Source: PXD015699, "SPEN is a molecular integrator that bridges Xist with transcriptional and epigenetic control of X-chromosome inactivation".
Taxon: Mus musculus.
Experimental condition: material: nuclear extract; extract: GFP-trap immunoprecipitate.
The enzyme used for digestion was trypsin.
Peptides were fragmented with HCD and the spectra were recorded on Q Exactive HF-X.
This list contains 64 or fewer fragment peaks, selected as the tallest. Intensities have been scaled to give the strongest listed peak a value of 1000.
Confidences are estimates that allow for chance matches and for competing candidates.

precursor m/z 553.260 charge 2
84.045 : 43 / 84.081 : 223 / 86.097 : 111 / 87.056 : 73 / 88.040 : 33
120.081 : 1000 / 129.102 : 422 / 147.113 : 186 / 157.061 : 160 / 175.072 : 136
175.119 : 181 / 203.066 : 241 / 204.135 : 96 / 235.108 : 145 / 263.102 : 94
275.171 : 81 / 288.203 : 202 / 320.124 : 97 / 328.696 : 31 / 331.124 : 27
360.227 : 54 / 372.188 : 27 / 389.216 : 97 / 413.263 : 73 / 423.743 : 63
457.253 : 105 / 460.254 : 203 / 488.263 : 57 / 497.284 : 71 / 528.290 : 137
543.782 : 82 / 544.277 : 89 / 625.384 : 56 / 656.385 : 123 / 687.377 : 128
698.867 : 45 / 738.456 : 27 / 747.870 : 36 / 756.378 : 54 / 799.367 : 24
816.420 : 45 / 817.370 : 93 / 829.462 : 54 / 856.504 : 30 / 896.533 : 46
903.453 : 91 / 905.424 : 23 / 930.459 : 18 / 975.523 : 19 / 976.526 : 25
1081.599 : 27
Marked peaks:
- imm(E-H2O), 84.045
- imm(K-NH3), 84.081
- imm(L/I), 86.097
- imm(N), 87.056
- imm(D), 88.040
- y1-H2O, 129.102
- y1, 147.113
- a2, 175.072
- b2, 203.066
- y2, 204.135
- y3, 275.171
- int(SEN), 331.124
- y4-NH3, 372.188
- y4, 389.216
- y5, 460.254
- y7, 687.377
- y8, 816.420
- y9, 903.453
Hits: {"SDSENLANAGK": "99%"}
Calculated monoisotopic mass: 1104.5047 Da; Bonds covered: 8 of 10; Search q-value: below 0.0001; Protein match: Telomere-associated protein RIF1 (Rif1, Q6PR54); Taxon: Mus musculus; Measured neutral mass: 1104.505 Da